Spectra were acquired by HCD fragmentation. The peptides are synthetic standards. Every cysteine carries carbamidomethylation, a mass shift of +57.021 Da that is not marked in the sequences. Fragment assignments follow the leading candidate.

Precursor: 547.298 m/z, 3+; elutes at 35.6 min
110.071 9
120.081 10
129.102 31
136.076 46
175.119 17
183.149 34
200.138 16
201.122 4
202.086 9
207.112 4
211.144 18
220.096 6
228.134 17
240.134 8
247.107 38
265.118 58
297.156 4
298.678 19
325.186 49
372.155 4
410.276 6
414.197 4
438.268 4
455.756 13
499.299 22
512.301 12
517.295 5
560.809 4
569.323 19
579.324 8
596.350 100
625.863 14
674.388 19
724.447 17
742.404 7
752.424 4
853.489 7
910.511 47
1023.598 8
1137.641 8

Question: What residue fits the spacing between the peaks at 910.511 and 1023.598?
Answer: The spacing of 113.087 matches leucine or isoleucine (L/I), whose residue mass is 113.084.

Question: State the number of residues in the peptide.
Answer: Residues: 14.

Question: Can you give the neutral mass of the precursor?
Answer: (m/z − 1.00728) × 3 = 1638.872 Da.

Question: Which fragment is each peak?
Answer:
mz,ion
136.08,imm(Y)
175.12,y1
183.15,PL-CO internal
200.14,LN-CO internal
211.14,PL internal
228.13,LN internal
265.12,a2
298.68,y5²⁺
325.19,PLN internal
372.16,b3-H2O
414.20,NIGE internal
438.27,PLNI internal
455.76,y8²⁺
499.30,y4
512.30,y9²⁺
560.81,y10-NH3²⁺
569.32,y10²⁺
579.32,y5-NH3
596.35,y5
625.86,y11²⁺
674.39,y12²⁺
724.45,y6
853.49,y7
910.51,y8
1023.60,y9
1137.64,y10

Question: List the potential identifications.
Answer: EYPLNIGEKPPQVR
Conf.: 0.99

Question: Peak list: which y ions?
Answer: y1, y4, y5, y6, y7, y8, y9, y10, y11 and y12.

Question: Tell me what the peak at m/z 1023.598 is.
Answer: The peak at m/z 1023.598 is the ion y9, which here means the last 9 residues (IGEKPPQVR), charge 1+.

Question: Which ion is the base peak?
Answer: The m/z 596.350 peak is y5, meaning the last 5 residues (PPQVR), charge 1+.